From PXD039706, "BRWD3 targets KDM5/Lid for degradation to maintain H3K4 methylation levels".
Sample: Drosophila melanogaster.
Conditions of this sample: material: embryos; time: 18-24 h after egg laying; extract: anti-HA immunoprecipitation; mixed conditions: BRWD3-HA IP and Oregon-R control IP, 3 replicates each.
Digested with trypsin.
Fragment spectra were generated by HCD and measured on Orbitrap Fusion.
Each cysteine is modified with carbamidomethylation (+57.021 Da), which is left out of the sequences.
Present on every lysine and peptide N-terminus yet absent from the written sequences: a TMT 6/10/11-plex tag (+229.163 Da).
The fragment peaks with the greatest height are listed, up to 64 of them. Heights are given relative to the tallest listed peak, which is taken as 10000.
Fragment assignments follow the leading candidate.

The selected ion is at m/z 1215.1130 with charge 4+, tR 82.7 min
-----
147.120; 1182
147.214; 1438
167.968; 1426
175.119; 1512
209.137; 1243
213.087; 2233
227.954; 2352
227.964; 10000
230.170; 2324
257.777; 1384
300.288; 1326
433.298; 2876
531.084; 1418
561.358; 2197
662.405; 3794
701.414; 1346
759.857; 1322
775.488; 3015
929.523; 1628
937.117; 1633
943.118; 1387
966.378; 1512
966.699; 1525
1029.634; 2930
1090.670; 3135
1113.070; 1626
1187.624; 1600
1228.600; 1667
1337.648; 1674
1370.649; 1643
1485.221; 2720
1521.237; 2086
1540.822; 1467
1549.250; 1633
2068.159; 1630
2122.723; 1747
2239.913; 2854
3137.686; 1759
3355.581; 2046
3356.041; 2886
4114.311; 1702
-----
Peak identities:
m/z 230.17: cleaved tag
m/z 433.30: y2
m/z 561.36: y3
m/z 662.41: y4
m/z 701.41: y11-H2O²⁺
m/z 775.49: y5
m/z 943.12: b20³⁺
m/z 1029.63: b5
m/z 1090.67: y8
m/z 1113.07: b14²⁺
m/z 1370.65: b19²⁺
m/z 1485.22: b22²⁺
m/z 1549.25: b24²⁺
Interpretation: KIDVDQYNEDNFREDDGVESAAAGPDESEITTLLTQGK, good
PTMs: only the fixed ones
Precursor error: +3.0 ppm
Backbone bonds with an ion: 11 of 37
Source protein: Actin-related protein 2/3 complex subunit 5 (Arpc5, Q9VQD8)
Residues: 12-49
Taxon: Drosophila melanogaster
Residues whose order the peaks leave open: K1-D5, Q6-E14, D15-E19, A23-G24, P25-I30, T31-L33, G37-K38